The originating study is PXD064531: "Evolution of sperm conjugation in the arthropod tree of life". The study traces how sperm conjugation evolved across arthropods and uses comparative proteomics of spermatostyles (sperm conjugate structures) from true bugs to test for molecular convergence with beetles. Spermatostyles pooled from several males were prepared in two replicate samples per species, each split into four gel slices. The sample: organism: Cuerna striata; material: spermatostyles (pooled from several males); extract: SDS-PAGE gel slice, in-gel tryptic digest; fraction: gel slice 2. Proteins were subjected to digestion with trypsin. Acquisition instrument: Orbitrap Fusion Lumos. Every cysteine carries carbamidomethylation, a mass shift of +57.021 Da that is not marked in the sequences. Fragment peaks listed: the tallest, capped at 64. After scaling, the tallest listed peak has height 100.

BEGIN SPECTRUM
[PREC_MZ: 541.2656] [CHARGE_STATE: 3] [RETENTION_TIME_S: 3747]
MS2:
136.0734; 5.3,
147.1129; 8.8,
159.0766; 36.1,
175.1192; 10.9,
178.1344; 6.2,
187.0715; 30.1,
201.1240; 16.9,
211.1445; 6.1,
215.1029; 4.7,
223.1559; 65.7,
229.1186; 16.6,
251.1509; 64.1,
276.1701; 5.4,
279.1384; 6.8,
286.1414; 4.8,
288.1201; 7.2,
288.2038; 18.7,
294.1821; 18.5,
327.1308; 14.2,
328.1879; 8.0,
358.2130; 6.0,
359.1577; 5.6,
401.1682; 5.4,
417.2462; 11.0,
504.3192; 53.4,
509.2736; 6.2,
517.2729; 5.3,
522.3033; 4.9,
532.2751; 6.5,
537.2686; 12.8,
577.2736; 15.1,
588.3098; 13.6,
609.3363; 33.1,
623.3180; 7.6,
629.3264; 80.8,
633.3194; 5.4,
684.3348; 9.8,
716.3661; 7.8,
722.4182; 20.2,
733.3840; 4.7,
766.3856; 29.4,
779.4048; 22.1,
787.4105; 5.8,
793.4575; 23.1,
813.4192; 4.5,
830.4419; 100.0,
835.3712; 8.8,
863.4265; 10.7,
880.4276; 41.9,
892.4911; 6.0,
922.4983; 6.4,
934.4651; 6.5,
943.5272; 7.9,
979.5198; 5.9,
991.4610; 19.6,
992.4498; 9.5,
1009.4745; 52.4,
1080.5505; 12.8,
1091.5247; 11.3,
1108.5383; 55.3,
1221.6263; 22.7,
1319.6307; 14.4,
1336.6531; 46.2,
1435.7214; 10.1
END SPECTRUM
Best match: DAVDIVENHPDEIR
Conf.: 99%
Formula: C68H108N20O26
Bond coverage: 12 of 13
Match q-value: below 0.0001
Measured neutral mass: 1620.775 Da
Residues whose order the peaks leave open: D1-A2
Marked peaks:
m/z 159.08: a(2)
m/z 175.12: y(1)
m/z 187.07: b(2)
m/z 201.12: int(DI-CO)
m/z 215.10: int(VD)
m/z 229.12: int(DI)
m/z 286.14: b(3)
m/z 288.20: y(2)
m/z 328.19: int(VDI)
m/z 401.17: b(4)
m/z 417.25: y(3)
m/z 532.28: y(4)
m/z 629.33: y(5)
m/z 766.39: y(6)
m/z 880.43: y(7)
m/z 991.46: y(8)-H2O
m/z 992.45: y(8)-NH3
m/z 1009.47: y(8)
m/z 1091.52: y(9)-NH3
m/z 1108.54: y(9)
m/z 1221.63: y(10)
m/z 1319.63: y(11)-NH3
m/z 1336.65: y(11)
m/z 1435.72: y(12)
Looks chimeric with: HLPNDPLFK, 2+, precursor 540.80. Ions: y(1) 147.11, b(2) 251.15, y(2) 294.18, y(4) 504.32, b(5) 577.27, b(7) 787.41, y(7) 830.44, y(8) 943.53